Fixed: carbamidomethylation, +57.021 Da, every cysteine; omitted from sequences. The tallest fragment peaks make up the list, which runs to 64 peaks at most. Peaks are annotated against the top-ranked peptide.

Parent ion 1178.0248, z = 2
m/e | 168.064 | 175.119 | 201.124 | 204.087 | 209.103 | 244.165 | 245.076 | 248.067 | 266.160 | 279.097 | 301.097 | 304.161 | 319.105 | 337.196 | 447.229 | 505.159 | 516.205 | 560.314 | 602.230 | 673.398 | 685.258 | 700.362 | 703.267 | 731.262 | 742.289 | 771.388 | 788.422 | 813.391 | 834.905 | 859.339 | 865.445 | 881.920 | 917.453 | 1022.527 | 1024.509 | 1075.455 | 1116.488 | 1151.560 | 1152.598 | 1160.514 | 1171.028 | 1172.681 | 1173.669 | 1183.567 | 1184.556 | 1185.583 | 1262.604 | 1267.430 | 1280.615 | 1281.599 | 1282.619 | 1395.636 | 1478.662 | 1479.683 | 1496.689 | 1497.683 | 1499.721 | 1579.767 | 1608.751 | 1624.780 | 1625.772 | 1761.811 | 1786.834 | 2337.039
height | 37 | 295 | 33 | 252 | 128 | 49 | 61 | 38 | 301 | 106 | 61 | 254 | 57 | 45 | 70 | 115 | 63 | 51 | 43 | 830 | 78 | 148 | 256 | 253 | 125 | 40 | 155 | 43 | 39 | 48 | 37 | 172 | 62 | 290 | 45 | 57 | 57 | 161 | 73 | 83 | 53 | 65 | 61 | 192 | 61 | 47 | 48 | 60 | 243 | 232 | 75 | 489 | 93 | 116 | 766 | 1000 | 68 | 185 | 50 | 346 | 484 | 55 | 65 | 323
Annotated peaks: y1 +R = 175.119, y4 +NSA = 447.229, y5 +L = 560.314, y6 +L = 673.398, y7 +D = 788.422, y9 +YA = 1022.527, y10 +E = 1151.560, y11 +E = 1280.615, y12 +D = 1395.636, y13 +T = 1496.689, y14 +K = 1624.780, b2 +ED = 245.076, b6 = 731.262, y7-NH3 = 771.388, y11-H2O = 1262.604, y13-H2O = 1478.662, b4-H2O = 505.159, a6 = 703.267, int(AH) = 209.103, int(HK) = 266.160, int(DY) = 279.097, int(AHK) = 337.196, y13 isotope = 1497.683, y14 isotope = 1625.772
ID: EDYDAHKTDEEYADLLNSAR
Probability correct: 99%
Alternatives: none
Calculated monoisotopic mass: 2354.0299 Da
Error: +2.2 ppm
Backbone bonds with an ion: 12 of 19
Precursor neutral mass: 2354.035 Da

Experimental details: Derived from Schistosoma mansoni. Digestion of the proteins employed trypsin.